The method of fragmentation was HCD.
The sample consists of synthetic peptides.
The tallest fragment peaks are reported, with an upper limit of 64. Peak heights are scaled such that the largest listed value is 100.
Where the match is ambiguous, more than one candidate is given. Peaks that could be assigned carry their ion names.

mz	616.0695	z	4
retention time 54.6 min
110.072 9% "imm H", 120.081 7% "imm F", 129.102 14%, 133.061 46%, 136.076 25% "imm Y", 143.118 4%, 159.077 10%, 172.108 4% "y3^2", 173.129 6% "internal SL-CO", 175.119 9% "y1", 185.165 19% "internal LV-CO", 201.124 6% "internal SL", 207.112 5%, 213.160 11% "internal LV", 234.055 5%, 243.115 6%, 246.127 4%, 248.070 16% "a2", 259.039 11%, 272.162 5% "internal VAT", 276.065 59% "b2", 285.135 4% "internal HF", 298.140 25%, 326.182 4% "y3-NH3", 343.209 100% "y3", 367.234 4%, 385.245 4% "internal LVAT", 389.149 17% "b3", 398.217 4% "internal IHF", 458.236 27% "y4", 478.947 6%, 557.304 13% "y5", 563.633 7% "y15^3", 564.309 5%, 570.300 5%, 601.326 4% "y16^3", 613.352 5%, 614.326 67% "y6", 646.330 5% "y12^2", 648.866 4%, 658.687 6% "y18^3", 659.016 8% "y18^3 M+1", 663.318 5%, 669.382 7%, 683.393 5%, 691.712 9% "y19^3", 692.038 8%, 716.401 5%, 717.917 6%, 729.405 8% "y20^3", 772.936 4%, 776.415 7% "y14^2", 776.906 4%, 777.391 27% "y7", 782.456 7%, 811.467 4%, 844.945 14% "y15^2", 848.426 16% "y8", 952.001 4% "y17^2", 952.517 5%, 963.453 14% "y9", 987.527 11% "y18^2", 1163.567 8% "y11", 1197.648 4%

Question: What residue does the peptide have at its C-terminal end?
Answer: Arginine (R).

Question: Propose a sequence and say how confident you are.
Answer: DC(cam)LVATIHFLKSLDAYGVDPAR 0.99

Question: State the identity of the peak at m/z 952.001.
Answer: The ion y17^2 gives the peak at m/z 952.001; it corresponds to the last 17 residues (TIHFLKSLDAYGVDPAR), charge 2+.

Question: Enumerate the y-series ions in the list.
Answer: y1, y3, y4, y5, y6, y7, y8, y9, y11, y12, y14, y15, y16, y17, y18, y19 and y20.